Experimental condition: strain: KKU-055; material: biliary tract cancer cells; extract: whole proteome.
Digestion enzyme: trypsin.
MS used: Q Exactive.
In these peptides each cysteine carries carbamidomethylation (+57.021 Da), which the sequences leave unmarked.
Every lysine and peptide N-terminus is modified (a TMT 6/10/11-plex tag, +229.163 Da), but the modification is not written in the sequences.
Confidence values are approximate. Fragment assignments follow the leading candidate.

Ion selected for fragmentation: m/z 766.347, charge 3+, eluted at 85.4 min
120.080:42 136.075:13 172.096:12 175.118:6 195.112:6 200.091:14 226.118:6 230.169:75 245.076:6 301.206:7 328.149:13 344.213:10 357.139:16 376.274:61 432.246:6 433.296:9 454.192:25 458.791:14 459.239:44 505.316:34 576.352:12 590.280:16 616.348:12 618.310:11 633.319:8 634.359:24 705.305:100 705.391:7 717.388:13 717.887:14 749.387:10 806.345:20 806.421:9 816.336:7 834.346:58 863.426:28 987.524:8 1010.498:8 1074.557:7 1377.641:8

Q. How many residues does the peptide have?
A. A total of 17 residues.

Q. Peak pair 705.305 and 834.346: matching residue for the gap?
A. Gap: 129.041 | Match: glutamate (E) | Residue mass: 129.043

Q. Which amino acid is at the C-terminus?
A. Residue: lysine (K).

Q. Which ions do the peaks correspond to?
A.
mz,ion
120.080,Imm-F
195.112,internal PP
230.169,whole tag
245.076,internal DE
344.213,b1
357.139,internal PSGD
376.274,y1
454.192,internal PPSGD
459.239,b2
505.316,y2
590.280,b3
616.348,y3-18
634.359,y3
705.305,b4
749.387,y4
816.336,b5-18
834.346,b5
863.426,y6
1010.498,y7

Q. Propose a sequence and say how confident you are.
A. NDMDEPPSGDFGGDEEK - 99%

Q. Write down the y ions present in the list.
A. y1, y2, y3, y4, y6 and y7.

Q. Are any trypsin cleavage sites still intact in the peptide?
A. No missed sites.

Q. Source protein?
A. Chromodomain-helicase-DNA-binding protein 4 (CHD4, Q14839), residues 578 to 594.

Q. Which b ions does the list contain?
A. b1, b2, b3, b4 and b5.